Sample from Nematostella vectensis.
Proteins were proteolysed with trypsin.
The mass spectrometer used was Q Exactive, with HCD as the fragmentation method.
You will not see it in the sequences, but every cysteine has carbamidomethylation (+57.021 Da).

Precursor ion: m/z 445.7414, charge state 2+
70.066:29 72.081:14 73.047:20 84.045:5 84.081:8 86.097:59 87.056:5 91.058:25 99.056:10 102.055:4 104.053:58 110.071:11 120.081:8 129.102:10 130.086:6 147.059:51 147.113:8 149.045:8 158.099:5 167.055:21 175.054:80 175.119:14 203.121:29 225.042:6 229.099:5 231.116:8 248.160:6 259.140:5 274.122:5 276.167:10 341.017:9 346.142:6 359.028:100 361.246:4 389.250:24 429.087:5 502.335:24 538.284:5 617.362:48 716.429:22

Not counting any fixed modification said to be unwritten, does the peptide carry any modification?
Yes. To report: carbamylation on the N-terminus.

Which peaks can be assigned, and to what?
72.081: immonium V, 86.097: immonium L/I, 104.053: immonium M, 147.059: a1+, 175.054: b1+, 175.119: y1+, 259.140: y2-NH3+, 274.122: b2+, 276.167: y2+, 389.250: y3+, 502.335: y4+, 617.362: y5+, 716.429: y6+

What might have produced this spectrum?
1. [+43.0058]-MVDIITR (90%)

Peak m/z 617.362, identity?
m/z 617.362 is due to y5+, that is, the last 5 residues (DIITR), charge 1+.

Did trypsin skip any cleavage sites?
No missed cleavages.

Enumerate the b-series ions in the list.
b1 and b2.